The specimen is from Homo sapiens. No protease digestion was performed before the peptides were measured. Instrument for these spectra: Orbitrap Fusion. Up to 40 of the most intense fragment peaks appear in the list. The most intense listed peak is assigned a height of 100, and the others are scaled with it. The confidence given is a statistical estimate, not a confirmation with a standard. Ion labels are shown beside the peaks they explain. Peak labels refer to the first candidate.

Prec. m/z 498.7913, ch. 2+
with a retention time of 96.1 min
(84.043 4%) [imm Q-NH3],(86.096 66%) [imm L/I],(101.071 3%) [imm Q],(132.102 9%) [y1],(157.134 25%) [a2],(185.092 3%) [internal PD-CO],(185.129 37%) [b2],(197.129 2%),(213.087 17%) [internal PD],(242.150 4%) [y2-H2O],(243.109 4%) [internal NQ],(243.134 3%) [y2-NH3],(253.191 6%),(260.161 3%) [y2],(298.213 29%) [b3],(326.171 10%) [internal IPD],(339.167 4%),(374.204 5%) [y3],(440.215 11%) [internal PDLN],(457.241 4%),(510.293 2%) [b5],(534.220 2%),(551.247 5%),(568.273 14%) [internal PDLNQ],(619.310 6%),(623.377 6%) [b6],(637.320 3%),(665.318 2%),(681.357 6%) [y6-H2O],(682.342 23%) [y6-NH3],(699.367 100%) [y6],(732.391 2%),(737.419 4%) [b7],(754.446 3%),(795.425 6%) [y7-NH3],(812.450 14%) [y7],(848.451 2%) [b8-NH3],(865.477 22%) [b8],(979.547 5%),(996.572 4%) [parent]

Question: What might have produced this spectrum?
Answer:
  ALIPDLNQI (confidence 99%)

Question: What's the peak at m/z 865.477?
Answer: That peak, m/z 865.477, is b8: the first 8 residues (ALIPDLNQ), charge 1+.

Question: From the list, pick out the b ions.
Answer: b2, b3, b5, b6, b7 and b8.